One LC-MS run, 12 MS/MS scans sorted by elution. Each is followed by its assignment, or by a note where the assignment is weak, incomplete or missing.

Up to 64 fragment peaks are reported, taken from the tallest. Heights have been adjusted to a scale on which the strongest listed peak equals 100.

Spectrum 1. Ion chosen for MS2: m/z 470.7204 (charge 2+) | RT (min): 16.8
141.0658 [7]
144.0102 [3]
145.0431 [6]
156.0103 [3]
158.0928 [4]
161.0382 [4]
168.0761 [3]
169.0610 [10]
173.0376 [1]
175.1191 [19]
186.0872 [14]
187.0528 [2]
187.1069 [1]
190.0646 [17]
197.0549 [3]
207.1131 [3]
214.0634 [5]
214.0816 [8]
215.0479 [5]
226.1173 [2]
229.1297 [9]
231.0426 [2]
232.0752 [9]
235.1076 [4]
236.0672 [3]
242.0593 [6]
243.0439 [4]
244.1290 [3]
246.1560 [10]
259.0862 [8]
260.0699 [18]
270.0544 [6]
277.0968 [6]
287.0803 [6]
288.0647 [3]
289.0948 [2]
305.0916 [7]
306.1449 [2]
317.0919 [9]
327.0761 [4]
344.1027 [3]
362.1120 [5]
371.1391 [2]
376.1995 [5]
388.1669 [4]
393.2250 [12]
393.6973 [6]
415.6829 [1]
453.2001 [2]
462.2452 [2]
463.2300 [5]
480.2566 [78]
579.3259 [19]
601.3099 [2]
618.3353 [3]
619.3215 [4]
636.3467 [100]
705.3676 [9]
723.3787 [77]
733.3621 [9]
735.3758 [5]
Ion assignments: 175.1191 y1, 246.1560 y2, 393.2250 y3, 480.2566 y4, 579.3259 y5, 636.3467 y6, 723.3787 y7, 305.0916 b2, 362.1120 b3, 158.0928 y1-NH3, 229.1297 y2-NH3, 376.1995 y3-NH3, 462.2452 y4-H2O, 463.2300 y4-NH3, 618.3353 y6-H2O, 619.3215 y6-NH3, 705.3676 y7-H2O, 287.0803 b2-H2O, 344.1027 b3-H2O, 190.0646 a1, 277.0968 a2, 187.1069 internal-VS, 207.1131 internal-SF-CO, 226.1173 internal-SGV-H2O, 235.1076 internal-SF, 244.1290 internal-SGV, 306.1449 internal-SFA
First choice: [Carbamidomethyl]-C[Carbamidomethyl]SGVSFAR
Certainty: 0.75

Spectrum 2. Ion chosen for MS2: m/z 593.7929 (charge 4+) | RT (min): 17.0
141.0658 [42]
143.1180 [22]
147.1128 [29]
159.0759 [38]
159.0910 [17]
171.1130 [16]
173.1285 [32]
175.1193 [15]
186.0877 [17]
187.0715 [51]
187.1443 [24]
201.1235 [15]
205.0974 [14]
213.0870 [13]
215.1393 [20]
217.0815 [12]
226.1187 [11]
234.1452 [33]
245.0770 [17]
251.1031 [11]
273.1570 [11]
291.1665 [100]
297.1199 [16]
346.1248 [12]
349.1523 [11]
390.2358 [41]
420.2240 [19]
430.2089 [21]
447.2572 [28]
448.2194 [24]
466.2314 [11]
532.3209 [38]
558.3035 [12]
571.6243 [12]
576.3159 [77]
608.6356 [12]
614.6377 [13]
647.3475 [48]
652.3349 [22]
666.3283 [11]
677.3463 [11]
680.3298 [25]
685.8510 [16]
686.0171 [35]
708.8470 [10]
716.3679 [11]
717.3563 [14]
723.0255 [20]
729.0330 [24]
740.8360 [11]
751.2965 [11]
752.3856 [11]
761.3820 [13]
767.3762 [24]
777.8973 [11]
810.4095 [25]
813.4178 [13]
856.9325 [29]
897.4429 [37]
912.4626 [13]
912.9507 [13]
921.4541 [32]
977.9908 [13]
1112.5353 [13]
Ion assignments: nothing assigned
First choice: no peptide assigned

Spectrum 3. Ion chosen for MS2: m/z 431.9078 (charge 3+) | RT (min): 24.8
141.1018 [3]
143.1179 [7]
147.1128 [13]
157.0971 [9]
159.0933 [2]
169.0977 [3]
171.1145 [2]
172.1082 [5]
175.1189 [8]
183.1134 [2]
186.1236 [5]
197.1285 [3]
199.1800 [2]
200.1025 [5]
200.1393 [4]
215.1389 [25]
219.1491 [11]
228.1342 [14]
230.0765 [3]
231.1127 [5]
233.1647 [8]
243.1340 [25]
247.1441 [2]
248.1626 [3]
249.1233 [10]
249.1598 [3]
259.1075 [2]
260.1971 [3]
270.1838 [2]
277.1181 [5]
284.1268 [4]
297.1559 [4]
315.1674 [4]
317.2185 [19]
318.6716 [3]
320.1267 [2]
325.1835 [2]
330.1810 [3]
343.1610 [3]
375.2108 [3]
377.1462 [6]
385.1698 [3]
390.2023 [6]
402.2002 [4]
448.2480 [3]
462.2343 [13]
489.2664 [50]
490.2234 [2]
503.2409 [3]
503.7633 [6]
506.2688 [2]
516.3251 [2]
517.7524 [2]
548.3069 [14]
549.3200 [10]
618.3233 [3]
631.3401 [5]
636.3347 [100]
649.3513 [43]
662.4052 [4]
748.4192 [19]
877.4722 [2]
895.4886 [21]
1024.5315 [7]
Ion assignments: 147.1128 y1, 248.1626 y2, 548.3069 y4, 649.3513 y5, 325.1835 y5++, 748.4192 y6, 895.4886 y7, 448.2480 y7++, 1024.5315 y8, 157.0971 b2, 270.1838 b3, 631.3401 y5-H2O, 877.4722 y7-H2O, 503.7633 y8-H2O++, 390.2023 internal-IEF, 402.2002 internal-TDK[Carbamidomethyl]
First choice: GVIEFVTDK[Carbamidomethyl]TK
Certainty: 0.60
Other possibilities: GVIEFVTD[Carbamidomethyl]KTK 0.10

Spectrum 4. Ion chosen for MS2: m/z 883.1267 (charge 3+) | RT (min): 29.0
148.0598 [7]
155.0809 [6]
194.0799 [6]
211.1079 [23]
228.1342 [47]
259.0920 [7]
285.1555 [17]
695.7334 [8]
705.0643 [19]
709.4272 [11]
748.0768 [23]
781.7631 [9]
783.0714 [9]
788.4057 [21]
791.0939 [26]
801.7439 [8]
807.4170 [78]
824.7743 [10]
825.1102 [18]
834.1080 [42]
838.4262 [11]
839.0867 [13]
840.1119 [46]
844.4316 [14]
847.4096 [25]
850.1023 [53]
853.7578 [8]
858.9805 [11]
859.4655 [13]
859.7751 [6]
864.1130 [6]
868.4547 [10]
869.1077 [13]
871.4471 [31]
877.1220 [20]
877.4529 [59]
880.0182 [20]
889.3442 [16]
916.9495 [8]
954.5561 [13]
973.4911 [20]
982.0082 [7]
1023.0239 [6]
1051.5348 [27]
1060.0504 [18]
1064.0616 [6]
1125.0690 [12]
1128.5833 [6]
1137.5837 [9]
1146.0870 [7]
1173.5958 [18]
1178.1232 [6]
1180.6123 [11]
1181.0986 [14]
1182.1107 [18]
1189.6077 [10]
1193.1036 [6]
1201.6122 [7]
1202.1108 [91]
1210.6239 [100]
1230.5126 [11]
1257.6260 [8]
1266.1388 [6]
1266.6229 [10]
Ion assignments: 148.0598 y1, 889.3442 y7, 1230.5126 y10, 847.4096 y14++, 982.0082 y16++, 1060.0504 y18++, 1182.1107 y20++, 788.4057 y20+++, 1210.6239 y21++, 807.4170 y21+++, 850.1023 y22+++, 228.1342 b2, 285.1555 b3, 954.5561 b9, 709.4272 b13++, 880.0182 b16++, 259.0920 y2-H2O, 916.9495 y15-NH3++, 973.4911 y16-NH3++, 1023.0239 y17-NH3++, 1051.5348 y18-NH3++, 1125.0690 y19-NH3++, 1173.5958 y20-NH3++, 1201.6122 y21-H2O++, 1202.1108 y21-NH3++, 1266.1388 y22-NH3++, 211.1079 b2-NH3, 877.1220 precursor-H2O+++, 877.4529 precursor-NH3+++, 155.0809 internal-GP
First choice: VQGPFGVIRPPLRGQRPQEEEEE
Certainty: 0.90
Molecular formula: C115H183N35O37 | Calculated monoisotopic mass: 2646.3514 Da | Bonds covered: 9 of 22

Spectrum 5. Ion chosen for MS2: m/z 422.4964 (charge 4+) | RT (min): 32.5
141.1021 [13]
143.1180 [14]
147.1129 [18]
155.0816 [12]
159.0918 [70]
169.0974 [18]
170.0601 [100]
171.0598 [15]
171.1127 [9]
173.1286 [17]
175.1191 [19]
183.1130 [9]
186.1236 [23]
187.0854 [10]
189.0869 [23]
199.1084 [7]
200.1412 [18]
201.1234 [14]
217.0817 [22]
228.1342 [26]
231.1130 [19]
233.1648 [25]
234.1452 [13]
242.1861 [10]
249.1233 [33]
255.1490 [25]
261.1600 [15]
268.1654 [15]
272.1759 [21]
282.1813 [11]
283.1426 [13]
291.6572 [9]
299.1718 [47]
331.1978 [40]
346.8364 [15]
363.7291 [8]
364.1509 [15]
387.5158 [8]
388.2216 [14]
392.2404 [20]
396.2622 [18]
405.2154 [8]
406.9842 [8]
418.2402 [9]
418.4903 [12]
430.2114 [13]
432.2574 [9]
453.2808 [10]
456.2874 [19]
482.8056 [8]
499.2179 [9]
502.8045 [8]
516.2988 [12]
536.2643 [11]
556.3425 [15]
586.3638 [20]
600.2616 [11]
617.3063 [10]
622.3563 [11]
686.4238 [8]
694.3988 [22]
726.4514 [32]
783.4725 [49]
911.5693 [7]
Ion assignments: 147.1129 y1, 234.1452 y2, 331.1978 y3, 686.4238 y6, 783.4725 y7, 392.2404 y7++, 911.5693 y8, 456.2874 y8++, 586.3638 y10++, 694.3988 y12++, 272.1759 a2, 418.2402 precursor-NH3++++, 268.1654 internal-PGL, 364.1509 internal-SEF, 396.2622 internal-LK[Carbamidomethyl]P, 453.2808 internal-PGLK[Carbamidomethyl], 159.0918 immonium W, 418.4903 precursor-NH3++++ M+1
First choice: WLSEFLKPGLK[Carbamidomethyl]PSK
Certainty: 0.70

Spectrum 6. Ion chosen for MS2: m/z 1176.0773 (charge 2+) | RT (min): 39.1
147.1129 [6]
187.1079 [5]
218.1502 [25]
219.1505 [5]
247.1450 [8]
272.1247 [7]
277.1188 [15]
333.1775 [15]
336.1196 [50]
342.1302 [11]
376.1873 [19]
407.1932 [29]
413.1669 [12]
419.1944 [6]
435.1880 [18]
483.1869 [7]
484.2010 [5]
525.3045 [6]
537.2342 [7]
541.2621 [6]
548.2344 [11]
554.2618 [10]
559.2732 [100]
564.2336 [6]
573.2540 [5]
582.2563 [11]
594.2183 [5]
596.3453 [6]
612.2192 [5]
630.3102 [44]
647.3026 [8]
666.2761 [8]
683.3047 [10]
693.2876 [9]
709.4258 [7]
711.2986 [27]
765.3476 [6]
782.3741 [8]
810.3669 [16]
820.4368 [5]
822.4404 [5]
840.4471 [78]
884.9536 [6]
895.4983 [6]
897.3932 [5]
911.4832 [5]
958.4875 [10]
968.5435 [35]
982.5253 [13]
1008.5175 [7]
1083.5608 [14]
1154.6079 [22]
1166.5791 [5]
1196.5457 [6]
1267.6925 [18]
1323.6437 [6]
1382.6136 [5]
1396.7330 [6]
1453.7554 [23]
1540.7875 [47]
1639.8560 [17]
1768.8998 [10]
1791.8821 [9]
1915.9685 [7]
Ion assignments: 147.1129 y1, 218.1502 y2, 333.1775 y3, 559.2732 y5, 630.3102 y6, 840.4471 y8, 968.5435 y9, 1083.5608 y10, 1154.6079 y11, 1267.6925 y12, 1396.7330 y13, 1453.7554 y14, 1540.7875 y15, 1639.8560 y16, 820.4368 y16++, 1768.8998 y17, 884.9536 y17++, 1915.9685 y18, 958.4875 y18++, 336.1196 b3, 435.1880 b4, 582.2563 b5, 711.2986 b6, 810.3669 b7, 897.3932 b8, 1196.5457 b11, 1382.6136 b13, 1791.8821 b17, 541.2621 y5-H2O, 822.4404 y8-H2O, 693.2876 b6-H2O, 407.1932 a4, 554.2618 a5, 683.3047 a6, 782.3741 a7, 1166.5791 precursor-H2O++, 187.1079 internal-VS, 219.1505 internal-VF-CO, 247.1450 internal-VF, 272.1247 internal-GDV, 277.1188 internal-FE, 342.1302 internal-PED, 376.1873 internal-VFE, 413.1669 internal-APED, 419.1944 internal-GDVF
First choice: YGDVFEVSGELADKPIAPEDAK as its M+1 isotope
Certainty: 0.99
Molecular formula: C105H160N24O37 | Calculated monoisotopic mass: 2349.1376 Da | Bonds covered: 17 of 21

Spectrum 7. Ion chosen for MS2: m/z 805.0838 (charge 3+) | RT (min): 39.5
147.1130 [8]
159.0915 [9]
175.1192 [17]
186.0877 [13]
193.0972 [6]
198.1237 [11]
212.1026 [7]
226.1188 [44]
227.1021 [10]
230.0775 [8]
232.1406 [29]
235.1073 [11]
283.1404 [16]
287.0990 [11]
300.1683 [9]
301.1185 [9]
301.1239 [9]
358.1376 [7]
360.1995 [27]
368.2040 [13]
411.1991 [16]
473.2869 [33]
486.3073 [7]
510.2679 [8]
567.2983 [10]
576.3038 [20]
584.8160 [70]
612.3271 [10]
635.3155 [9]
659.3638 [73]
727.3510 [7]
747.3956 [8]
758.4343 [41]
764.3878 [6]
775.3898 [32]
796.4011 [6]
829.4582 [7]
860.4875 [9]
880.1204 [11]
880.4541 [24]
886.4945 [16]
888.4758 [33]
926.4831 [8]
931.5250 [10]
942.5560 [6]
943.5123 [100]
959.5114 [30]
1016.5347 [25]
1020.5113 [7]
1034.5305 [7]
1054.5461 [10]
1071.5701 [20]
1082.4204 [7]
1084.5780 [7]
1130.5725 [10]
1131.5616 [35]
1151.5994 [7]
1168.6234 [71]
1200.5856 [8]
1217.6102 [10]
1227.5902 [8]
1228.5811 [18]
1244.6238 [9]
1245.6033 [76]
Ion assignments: 175.1192 y1, 232.1406 y2, 360.1995 y3, 473.2869 y4, 659.3638 y5, 758.4343 y6, 886.4945 y7, 943.5123 y8, 1071.5701 y9, 1168.6234 y10, 584.8160 y10++, 212.1026 b2, 368.2040 b3, 612.3271 b5, 775.3898 b6, 888.4758 b7, 959.5114 b8, 1016.5347 b9, 1130.5725 b10, 1244.6238 b11, 926.4831 y8-NH3, 1054.5461 y9-NH3, 1151.5994 y10-NH3, 576.3038 y10-NH3++, 1227.5902 b11-NH3, 747.3956 a6, 186.0877 internal-QG, 198.1237 internal-PQ-CO, 226.1188 internal-PQ, 283.1404 internal-PQG, 411.1991 internal-PQGQ, 510.2679 internal-PQGQV, 159.0915 immonium W
First choice: NPRPFYLAGNNPQGQVWLQGR as its M+1 isotope
Certainty: 0.40
Other possibilities: NPRPFYLAGN[Deamidated]NPQGQVWLQGR 0.35; NPRPFYLAGNN[Deamidated]PQGQVWLQGR 0.15

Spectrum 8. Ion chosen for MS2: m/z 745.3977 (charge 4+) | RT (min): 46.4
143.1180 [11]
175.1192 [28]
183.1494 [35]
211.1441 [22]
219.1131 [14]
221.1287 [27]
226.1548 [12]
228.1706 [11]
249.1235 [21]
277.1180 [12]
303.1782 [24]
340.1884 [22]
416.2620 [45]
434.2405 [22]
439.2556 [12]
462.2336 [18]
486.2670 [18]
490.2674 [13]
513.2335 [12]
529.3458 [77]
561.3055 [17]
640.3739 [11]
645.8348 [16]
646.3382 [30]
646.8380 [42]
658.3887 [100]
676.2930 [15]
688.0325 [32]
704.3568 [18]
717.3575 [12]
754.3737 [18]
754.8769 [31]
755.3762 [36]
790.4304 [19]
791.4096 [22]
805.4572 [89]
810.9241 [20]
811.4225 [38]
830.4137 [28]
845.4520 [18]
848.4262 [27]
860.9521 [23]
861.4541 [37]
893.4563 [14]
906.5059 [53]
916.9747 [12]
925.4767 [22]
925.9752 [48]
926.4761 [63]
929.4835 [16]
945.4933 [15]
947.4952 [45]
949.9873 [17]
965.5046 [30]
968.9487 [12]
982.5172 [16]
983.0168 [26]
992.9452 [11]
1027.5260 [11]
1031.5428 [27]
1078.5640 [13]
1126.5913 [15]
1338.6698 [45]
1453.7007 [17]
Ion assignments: 175.1192 y1, 303.1782 y2, 416.2620 y3, 529.3458 y4, 658.3887 y5, 805.4572 y6, 906.5059 y7, 1126.5913 y9, 1338.6698 y11, 1453.7007 y12, 949.9873 y16++, 965.5046 b11, 640.3739 y5-H2O, 462.2336 b5-H2O, 848.4262 b10-H2O, 947.4952 b11-H2O, 916.9747 b19-H2O++, 945.4933 b20-H2O++, 1027.5260 b21-NH3++, 219.1131 internal-AF, 221.1287 internal-TF-CO, 228.1706 internal-VK, 249.1235 internal-TF, 277.1180 internal-FE, 490.2674 internal-FVKD
First choice: EPGPVKGGGSVIAFVKDPDGYTFELIQR as its M+2 isotope
Certainty: 0.90
Molecular formula: C136H210N34O41 | Calculated monoisotopic mass: 2975.5393 Da | Bonds covered: 12 of 27

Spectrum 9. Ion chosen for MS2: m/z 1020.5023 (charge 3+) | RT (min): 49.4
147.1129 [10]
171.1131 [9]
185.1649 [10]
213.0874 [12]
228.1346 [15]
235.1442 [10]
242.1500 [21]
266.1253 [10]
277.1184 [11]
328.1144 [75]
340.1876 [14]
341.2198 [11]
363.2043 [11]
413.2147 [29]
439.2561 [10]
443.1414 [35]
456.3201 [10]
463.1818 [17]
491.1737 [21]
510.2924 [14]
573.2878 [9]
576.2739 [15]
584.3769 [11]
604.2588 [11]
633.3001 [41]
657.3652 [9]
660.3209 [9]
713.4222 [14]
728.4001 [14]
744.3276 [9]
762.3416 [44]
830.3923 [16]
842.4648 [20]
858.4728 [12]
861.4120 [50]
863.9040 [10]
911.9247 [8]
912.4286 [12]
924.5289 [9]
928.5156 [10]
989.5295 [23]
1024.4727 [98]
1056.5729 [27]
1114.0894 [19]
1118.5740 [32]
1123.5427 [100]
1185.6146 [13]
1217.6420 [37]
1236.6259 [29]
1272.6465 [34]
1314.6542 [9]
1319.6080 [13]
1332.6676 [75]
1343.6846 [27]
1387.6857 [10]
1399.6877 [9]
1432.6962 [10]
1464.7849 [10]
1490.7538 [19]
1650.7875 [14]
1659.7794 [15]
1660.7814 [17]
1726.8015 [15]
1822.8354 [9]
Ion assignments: 147.1129 y1, 413.2147 y3, 576.2739 y4, 633.3001 y5, 762.3416 y6, 861.4120 y7, 1024.4727 y8, 1123.5427 y9, 1236.6259 y10, 1399.6877 y11, 1726.8015 y14, 863.9040 y14++, 456.3201 b4, 584.3769 b6, 713.4222 b7, 842.4648 b8, 989.5295 b9, 1118.5740 b10, 1217.6420 b11, 1332.6676 b12, 1659.7794 b15, 830.3923 b15++, 1822.8354 b16, 911.9247 b16++, 744.3276 y6-H2O, 1314.6542 b12-H2O, 171.1131 internal-LG, 213.0874 internal-DP, 242.1500 internal-LGA, 277.1184 internal-EF, 328.1144 internal-DPD, 443.1414 internal-DPDD, 491.1737 internal-PDDY, 604.2588 internal-PDDYI, 912.4286 b16++ M+1, 1660.7814 b15 M+1
First choice: KTLLGAEEFEVDPDDYIVYVEGYHEK as its M+1 isotope
Certainty: 0.99
Molecular formula: C140H204N30O47 | Calculated monoisotopic mass: 3057.4495 Da | Bonds covered: 18 of 25

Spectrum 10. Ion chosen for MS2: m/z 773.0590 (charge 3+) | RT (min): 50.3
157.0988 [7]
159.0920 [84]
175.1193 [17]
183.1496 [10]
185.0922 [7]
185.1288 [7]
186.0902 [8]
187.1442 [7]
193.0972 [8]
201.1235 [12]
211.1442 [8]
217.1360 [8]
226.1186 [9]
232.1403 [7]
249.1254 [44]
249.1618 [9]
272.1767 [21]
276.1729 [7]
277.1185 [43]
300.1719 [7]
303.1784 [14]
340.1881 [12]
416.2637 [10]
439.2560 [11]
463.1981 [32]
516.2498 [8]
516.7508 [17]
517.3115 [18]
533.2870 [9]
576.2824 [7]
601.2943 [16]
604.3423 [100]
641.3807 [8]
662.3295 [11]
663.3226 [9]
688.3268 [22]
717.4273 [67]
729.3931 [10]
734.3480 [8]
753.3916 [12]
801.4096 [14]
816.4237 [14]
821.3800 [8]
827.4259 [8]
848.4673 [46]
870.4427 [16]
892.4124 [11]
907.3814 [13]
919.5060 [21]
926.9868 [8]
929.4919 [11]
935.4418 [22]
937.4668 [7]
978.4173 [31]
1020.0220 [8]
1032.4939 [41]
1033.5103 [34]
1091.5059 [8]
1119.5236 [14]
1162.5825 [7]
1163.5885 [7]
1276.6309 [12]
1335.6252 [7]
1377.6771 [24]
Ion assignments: 175.1193 y1, 232.1403 y2, 303.1784 y3, 416.2637 y4, 517.3115 y5, 604.3423 y6, 717.4273 y7, 848.4673 y8, 919.5060 y9, 1162.5825 y11, 1276.6309 y12, 1377.6771 y13, 753.3916 y14++, 870.4427 y16++, 926.9868 y17++, 1020.0220 y18++, 277.1185 b2, 463.1981 b3, 576.2824 b4, 734.3480 b12++, 1033.5103 b18-H2O++, 249.1254 a2, 185.1288 internal-LA, 201.1235 internal-IS, 272.1767 internal-WI-CO, 276.1729 internal-FK, 300.1719 internal-WI, 516.2498 internal-EWIS, 159.0920 immonium W, 1163.5885 y11 M+1
First choice: FEWISFKTNENAMISTLAGR as its M+2 isotope
Certainty: 0.99
Molecular formula: C104H159N27O31S | Calculated monoisotopic mass: 2314.1416 Da | Bonds covered: 16 of 19

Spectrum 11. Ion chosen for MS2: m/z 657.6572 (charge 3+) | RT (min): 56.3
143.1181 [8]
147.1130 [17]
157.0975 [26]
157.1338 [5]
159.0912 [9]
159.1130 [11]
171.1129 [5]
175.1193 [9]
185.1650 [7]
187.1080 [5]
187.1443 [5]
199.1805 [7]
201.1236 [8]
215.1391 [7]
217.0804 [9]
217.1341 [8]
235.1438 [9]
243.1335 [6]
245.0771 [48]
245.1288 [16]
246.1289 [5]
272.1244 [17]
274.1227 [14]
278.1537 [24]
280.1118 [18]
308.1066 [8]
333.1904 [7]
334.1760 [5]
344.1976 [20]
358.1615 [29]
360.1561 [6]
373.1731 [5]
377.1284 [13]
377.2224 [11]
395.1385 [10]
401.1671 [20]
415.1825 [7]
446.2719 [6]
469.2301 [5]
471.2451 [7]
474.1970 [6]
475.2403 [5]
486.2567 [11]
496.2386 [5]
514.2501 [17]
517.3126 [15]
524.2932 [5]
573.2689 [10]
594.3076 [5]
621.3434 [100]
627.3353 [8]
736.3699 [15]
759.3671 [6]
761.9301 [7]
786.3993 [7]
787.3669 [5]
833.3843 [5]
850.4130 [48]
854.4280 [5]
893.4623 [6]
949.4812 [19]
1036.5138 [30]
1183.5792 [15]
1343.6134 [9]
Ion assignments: 147.1130 y1, 278.1537 y2, 377.2224 y3, 524.2932 y4, 621.3434 y5, 736.3699 y6, 850.4130 y7, 949.4812 y8, 475.2403 y8++, 1036.5138 y9, 1183.5792 y10, 1343.6134 y11, 157.0975 b2, 272.1244 b3, 401.1671 b4, 514.2501 b5, 627.3353 b6, 787.3669 b7, 833.3843 y7-NH3, 496.2386 b5-H2O, 373.1731 a4, 486.2567 a5, 759.3671 a7, 159.1130 internal-SV-CO, 187.1080 internal-SV, 215.1391 internal-EI-CO, 217.0804 internal-DE-CO, 217.1341 internal-PF-CO, 243.1335 internal-EI, 245.0771 internal-DE, 245.1288 internal-PF, 246.1289 internal-IC[Carbamidomethyl]-CO, 274.1227 internal-IC[Carbamidomethyl], 280.1118 internal-C[Carbamidomethyl]F-CO, 308.1066 internal-C[Carbamidomethyl]F, 334.1760 internal-FSV, 344.1976 internal-PFV, 358.1615 internal-DEI, 360.1561 internal-DPF, 377.1284 internal-C[Carbamidomethyl]FS-H2O, 395.1385 internal-C[Carbamidomethyl]FS, 471.2451 internal-DEII, 474.1970 internal-NDPF
First choice: GVDEIIC[Carbamidomethyl]FSVNDPFVMK as its M+1 isotope
Certainty: 0.99
Molecular formula: C88H136N20O27S2 | Calculated monoisotopic mass: 1968.9325 Da | Bonds covered: 15 of 16 | Organism: Arabidopsis thaliana

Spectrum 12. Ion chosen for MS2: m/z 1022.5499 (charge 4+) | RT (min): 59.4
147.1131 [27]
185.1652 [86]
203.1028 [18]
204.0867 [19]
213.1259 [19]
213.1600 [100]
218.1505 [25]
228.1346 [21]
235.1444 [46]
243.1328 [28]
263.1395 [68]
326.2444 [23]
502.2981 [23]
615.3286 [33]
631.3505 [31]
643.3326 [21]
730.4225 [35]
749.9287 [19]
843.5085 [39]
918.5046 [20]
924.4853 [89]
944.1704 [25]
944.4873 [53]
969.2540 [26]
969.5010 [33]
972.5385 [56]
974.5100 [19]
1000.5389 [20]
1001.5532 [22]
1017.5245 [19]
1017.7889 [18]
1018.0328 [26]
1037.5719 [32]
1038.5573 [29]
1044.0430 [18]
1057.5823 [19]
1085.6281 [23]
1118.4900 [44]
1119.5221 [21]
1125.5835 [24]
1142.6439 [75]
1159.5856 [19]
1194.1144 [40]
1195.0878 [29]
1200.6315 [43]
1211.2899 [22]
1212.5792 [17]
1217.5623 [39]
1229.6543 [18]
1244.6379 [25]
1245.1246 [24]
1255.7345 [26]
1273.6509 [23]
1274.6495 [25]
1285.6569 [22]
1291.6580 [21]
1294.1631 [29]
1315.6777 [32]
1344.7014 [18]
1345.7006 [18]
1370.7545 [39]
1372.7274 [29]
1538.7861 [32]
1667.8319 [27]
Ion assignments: 147.1131 y1, 218.1505 y2, 502.2981 y5, 631.3505 y6, 730.4225 y7, 843.5085 y8, 972.5385 y9, 1085.6281 y10, 1142.6439 y11, 1255.7345 y12, 1370.7545 y13, 749.9287 y14++, 1000.5389 y19++, 1044.0430 y20++, 1125.5835 y21++, 1315.6777 y25++, 1291.6580 y36+++, 213.1600 b2, 326.2444 b3, 1001.5532 b9, 1229.6543 b11, 615.3286 b11++, 918.5046 b17++, 1194.1144 b22++, 1244.6379 b23++, 1294.1631 b24++, 1038.5573 b29+++, 1285.6569 b24-NH3++, 185.1652 a2, 1017.5245 precursor-H2O++++, 1017.7889 precursor-NH3++++, 228.1346 internal-NL, 243.1328 internal-LE, 1018.0328 precursor-NH3++++ M+1
First choice: IVLEGVDKFNNLIGSVHYSDGETVKDLGLELVENGLAK as its M+2 isotope
Certainty: 0.99
Molecular formula: C182H294N46O60 | Calculated monoisotopic mass: 4084.1368 Da | Bonds covered: 22 of 37

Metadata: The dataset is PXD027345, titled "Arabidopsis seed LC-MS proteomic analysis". Sample from Arabidopsis thaliana. Freeze-dried seeds extracted in Tris/sucrose/KCl/MgCl2 buffer with cycloheximide and chloramphenicol; chloroform/methanol precipitation; tryptic digest; Oasis HLB SPE cleanup; nanoAcquity 2-D UPLC coupled to Q Exactive HF. Conditions of this sample: strain: Columbia-0; material: germinating seeds; genotype: wild type; extract: total protein, chloroform/methanol precipitation, tryptic digest. The proteins were cleaved with trypsin. Peptides were fragmented with HCD and the spectra were recorded on Q Exactive HF.